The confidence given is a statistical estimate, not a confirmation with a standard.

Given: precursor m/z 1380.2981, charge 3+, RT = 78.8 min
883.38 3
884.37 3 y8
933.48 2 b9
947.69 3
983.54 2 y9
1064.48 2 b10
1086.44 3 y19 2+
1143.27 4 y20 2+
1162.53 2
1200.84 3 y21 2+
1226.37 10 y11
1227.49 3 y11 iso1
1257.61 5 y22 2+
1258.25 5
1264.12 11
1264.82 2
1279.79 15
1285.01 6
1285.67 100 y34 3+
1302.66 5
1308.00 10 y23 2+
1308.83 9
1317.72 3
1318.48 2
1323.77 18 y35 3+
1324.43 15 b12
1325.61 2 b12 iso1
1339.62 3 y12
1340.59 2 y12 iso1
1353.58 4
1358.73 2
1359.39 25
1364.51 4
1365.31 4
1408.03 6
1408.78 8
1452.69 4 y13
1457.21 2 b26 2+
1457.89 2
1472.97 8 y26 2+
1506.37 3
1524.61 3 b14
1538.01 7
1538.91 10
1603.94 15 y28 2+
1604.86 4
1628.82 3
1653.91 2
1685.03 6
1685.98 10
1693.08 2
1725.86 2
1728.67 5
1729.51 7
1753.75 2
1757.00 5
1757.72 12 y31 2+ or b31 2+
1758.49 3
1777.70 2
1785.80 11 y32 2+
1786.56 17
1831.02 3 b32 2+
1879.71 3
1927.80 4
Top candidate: VADPWGGSYMMESLTNDIYDEALKLINEVEEM(+15.99)GGM(+15.99)AK, 0.90
Molecular formula: C178H276N42O63S4
Precursor error: +3.8 ppm
Bonds covered: 18 of 36
Taxon: Magallana gigas

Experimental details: Sample from Magallana gigas. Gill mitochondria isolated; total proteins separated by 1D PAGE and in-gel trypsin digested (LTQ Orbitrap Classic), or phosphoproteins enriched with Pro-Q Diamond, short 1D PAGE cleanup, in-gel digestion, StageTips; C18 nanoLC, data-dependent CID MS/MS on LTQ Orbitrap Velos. Sample conditions: material: gill mitochondria. The proteins were cleaved with trypsin. Fragmentation | CID. MS2 resolution: low (0.5 m/z tolerance).